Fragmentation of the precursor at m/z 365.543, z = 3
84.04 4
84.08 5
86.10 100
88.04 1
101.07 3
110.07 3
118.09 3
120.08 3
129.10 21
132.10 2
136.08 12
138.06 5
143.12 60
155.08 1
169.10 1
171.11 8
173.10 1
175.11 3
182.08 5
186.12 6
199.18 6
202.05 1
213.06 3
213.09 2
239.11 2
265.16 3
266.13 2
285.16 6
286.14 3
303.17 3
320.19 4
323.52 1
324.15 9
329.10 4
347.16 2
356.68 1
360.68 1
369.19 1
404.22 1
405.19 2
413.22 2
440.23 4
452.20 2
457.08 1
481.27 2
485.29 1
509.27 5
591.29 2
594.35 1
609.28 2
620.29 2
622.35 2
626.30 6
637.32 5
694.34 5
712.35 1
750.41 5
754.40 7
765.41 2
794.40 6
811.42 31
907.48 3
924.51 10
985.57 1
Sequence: GLIGKWHQGV
How sure: very high
PTMs: none; Calculated mass: 1093.6033 Da; Share of listed intensity explained: 71%; Bonds covered: 8 of 9; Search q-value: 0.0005; Protein match: Arylsulfatase D (ARSD, P51689); Residues: 144-153; Protein's organism: Homo sapiens; Neutral mass: 1093.607 Da; Residues the ladder does not order: G1-L2
Peak annotations:
84.04 4 immonium Q-NH3
84.08 5 immonium K-NH3
86.10 100 immonium L/I
88.04 1 ?
101.07 3 immonium Q
110.07 3 immonium H
118.09 3 y(1)
120.08 3 ?
129.10 21 ?
132.10 2 ?
136.08 12 ?
138.06 5 ?
143.12 60 a(2)
155.08 1 ?
169.10 1 ?
171.11 8 b(2)
173.10 1 ?
175.11 3 y(2)
182.08 5 ?
186.12 6 int. GK
199.18 6 ?
202.05 1 ?
213.06 3 ?
213.09 2 ?
239.11 2 ?
265.16 3 ?
266.13 2 int. HQ
285.16 6 y(3)-H2O
286.14 3 y(3)-NH3
303.17 3 y(3)
320.19 4 ?
323.52 1 ?
324.15 9 int. WH
329.10 4 ?
347.16 2 ?
356.68 1 ?
360.68 1 ?
369.19 1 y(6)-NH3^2+
404.22 1 ?
405.19 2 ?
413.22 2 ?
440.23 4 y(4)
452.20 2 ?
457.08 1 ?
481.27 2 ?
485.29 1 int. IGKW
509.27 5 int. GKWH
591.29 2 ?
594.35 1 ?
609.28 2 y(5)-NH3
620.29 2 ?
622.35 2 ?
626.30 6 y(5)
637.32 5 ?
694.34 5 ?
712.35 1 ?
750.41 5 ?
754.40 7 y(6)
765.41 2 ?
794.40 6 y(7)-NH3
811.42 31 y(7)
907.48 3 y(8)-NH3
924.51 10 y(8)
985.57 1 ?

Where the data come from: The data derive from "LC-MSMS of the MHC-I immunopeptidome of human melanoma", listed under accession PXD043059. The sample is from Homo sapiens. Sample conditions: extract: MHC class I immunoprecipitated peptides. The peptides under study were measured in the absence of a protease digestion step. Acquired on orbitrap.